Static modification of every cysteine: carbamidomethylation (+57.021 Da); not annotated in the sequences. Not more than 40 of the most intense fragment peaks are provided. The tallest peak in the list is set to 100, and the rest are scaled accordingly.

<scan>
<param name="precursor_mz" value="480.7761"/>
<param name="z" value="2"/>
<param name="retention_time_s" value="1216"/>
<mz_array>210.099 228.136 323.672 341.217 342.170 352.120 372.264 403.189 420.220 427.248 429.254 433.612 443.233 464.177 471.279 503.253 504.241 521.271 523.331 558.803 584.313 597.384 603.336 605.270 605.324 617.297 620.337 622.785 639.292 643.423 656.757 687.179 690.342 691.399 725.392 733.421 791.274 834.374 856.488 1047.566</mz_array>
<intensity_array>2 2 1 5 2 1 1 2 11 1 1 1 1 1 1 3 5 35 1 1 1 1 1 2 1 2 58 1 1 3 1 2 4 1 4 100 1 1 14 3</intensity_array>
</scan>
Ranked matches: {"NIIVTGTSR": "99%"}
Elemental formula: C40H73N13O14
Calculated mass: 959.5400 Da
Precursor error: -2.4 ppm
Matched intensity: 79%
Backbone bonds with an ion: 4 of 8
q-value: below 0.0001
Neutral mass: 959.538 Da
Ion assignments:
ion	m/z
y(7)	733.421
y(6)	620.337
y(5)	521.271
y(4)	420.220
b(3)	341.217
y(5)-NH3	504.241
y(5)-H2O	503.253
b(2)	228.136
y(4)-NH3	403.189
b(5)-H2O	523.331

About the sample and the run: This sample is of Flavobacterium johnsoniae origin. The enzyme used for digestion was trypsin. Instrument used: timsTOF Pro.